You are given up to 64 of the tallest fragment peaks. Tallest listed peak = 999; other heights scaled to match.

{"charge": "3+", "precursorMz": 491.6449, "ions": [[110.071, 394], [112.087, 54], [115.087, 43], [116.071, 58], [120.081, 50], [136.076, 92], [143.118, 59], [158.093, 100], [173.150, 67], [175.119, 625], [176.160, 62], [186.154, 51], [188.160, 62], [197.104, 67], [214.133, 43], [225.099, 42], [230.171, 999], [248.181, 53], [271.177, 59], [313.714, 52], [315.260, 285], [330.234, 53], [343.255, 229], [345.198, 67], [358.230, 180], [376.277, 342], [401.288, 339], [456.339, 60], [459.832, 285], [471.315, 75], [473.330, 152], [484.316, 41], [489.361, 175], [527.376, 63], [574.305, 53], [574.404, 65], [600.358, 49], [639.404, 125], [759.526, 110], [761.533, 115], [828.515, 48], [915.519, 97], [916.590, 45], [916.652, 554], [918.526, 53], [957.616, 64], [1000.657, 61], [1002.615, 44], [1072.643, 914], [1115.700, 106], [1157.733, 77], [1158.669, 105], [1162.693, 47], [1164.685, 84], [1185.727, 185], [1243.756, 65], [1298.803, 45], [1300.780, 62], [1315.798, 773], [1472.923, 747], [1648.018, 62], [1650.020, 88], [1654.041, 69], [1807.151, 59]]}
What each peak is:
y1 +R	175.119
y3 +LL	401.288
y6 +EK(tmt)D	1002.615
y7 +I	1115.700
b1 +(tmt)-Q	358.230
b2 +I	471.315
b3 +E	600.358
b4 +K(tmt)	957.616
b5 +D	1072.643
b6 +L	1185.727
b7 +L	1298.803
y1-NH3	158.093
y2-NH3	271.177
a1	330.234
a6	1157.733
parent	1472.923
immonium R-NH3	112.087
whole tag	230.171
Likeliest peptide: (tmt)-QIEK(tmt)DLLR
Probability: 50%
Competing matches: (tmt)-QIEK(tmt)DILR, 50%
The I/L forms fit the peaks equally well.

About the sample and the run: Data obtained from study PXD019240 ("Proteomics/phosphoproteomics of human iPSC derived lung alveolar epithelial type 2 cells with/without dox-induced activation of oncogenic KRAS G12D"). Species: Homo sapiens. Sample conditions: strain: iPSC line with NKX2-1 GFP and SFTPC tdTomato reporters; material: iPSC-derived alveolar epithelial type 2 cells; genotype: doxycycline-inducible KRAS G12D in AAVS1; extract: whole proteome; tmt mix: doxycycline vs vehicle. enzyme=trypsin. Measurements were performed with Q Exactive HF-X as the instrument. Fragment m/z values are singly charged equivalents where a charge could be assigned, and as recorded otherwise.